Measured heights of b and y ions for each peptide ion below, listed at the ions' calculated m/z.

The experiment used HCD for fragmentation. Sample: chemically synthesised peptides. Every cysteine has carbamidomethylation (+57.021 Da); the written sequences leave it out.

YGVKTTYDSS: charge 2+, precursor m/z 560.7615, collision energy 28
106.050  435 = y1, 193.082  999 = y2, 221.092  407 = b2, 308.109  101 = y3, 320.160  128 = b3, 407.211  19 = b7²⁺,
448.255  70 = b4, 450.719  19 = y8²⁺, 464.724  542 = b8²⁺, 471.172  40 = y4, 508.240  357 = b9²⁺, 549.303  109 = b5,
572.220  13 = y5, 650.351  215 = b6, 673.268  18 = y6, 801.362  171 = y7, 813.414  351 = b7, 900.431  117 = y8,
928.441  959 = b8, 957.452  187 = y9, 1015.473  194 = b9

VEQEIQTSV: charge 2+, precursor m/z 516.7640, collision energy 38
118.086  601 = y1, 205.118  999 = y2, 229.118  550 = b2, 306.166  68 = y3, 357.177  452 = b3, 486.219  844 = b4,
599.304  221 = b5

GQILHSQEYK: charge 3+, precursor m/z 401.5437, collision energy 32
147.113  466 = y1, 186.087  625 = b2, 284.142  11 = y4²⁺, 299.171  26 = b3, 310.176  786 = y2, 396.188  999 = y6²⁺,
439.219  108 = y3, 452.730  340 = y7²⁺, 509.272  59 = y8²⁺, 567.277  124 = y4, 573.301  14 = y9²⁺, 654.309  875 = y5,
791.368  487 = y6, 904.452  89 = y7

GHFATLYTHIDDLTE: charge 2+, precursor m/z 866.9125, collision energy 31
148.060  49 = y1, 195.088  999 = b2, 249.108  165 = y2, 342.156  483 = b3, 362.192  11 = y3, 413.193  151 = b4,
514.241  75 = b5, 514.751  74 = b9²⁺, 571.293  38 = b10²⁺, 627.325  72 = b6, 628.807  38 = b11²⁺, 686.320  254 = b12²⁺,
696.338  15 = y12²⁺, 705.330  9 = y6, 742.862  62 = b13²⁺, 790.388  60 = b7, 793.386  30 = b14²⁺, 838.402  15 = y14²⁺,
842.389  72 = y7, 891.436  47 = b8, 943.437  54 = y8, 1028.495  35 = b9, 1106.500  40 = y9, 1141.579  18 = b10,
1219.584  33 = y10, 1256.606  11 = b11, 1320.632  48 = y11, 1371.633  32 = b12, 1391.669  72 = y12, 1484.717  12 = b13,
1538.737  61 = y13

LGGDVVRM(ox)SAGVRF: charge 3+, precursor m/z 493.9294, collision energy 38
166.086  143 = y1, 171.113  580 = b2, 228.134  100 = b3, 322.187  96 = y2, 343.161  97 = b4, 421.256  35 = y3,
442.230  9 = b5, 470.245  69 = y8²⁺, 478.277  223 = y4, 519.779  171 = y9²⁺, 541.298  47 = b6, 549.314  274 = y5,
569.313  606 = y10²⁺, 626.827  61 = y11²⁺, 636.346  257 = y6, 655.338  260 = y12²⁺, 683.848  999 = y13²⁺, 783.382  56 = y7

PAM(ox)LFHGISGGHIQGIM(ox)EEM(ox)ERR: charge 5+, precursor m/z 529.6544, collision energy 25
166.114  350 = y2²⁺, 169.097  168 = b2, 175.119  127 = y1, 304.153  69 = y4²⁺, 357.176  458 = b6²⁺, 368.674  207 = y5²⁺,
385.686  301 = b7²⁺, 407.866  399 = b12³⁺, 429.217  103 = b4, 442.228  88 = b8²⁺, 445.561  189 = b13³⁺, 475.227  147 = y11³⁺,
488.247  212 = b14³⁺, 506.713  73 = y7²⁺, 507.254  164 = b15³⁺, 514.255  416 = b10²⁺, 563.255  82 = y8²⁺, 576.285  139 = b5,
587.938  487 = y15³⁺, 591.766  531 = y9²⁺, 593.961  150 = b17³⁺, 611.295  679 = b12²⁺, 625.633  234 = y16³⁺, 644.640  999 = y17³⁺,
655.795  572 = y10²⁺, 690.327  155 = y18³⁺, 712.337  175 = y11²⁺, 713.344  106 = b6

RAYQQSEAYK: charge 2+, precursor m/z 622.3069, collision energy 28
147.113  337 = y1, 310.176  398 = y2, 324.167  22 = b5²⁺, 367.683  36 = b6²⁺, 381.213  240 = y3, 391.209  27 = b3,
432.204  84 = b7²⁺, 467.723  129 = b8²⁺, 510.256  31 = y4, 519.267  60 = b4, 549.254  26 = b9²⁺, 597.288  61 = y5,
647.326  130 = b5, 725.346  34 = y6, 734.358  86 = b6, 863.401  528 = b7, 934.438  999 = b8, 1016.468  22 = y8,
1087.505  45 = y9, 1097.501  629 = b9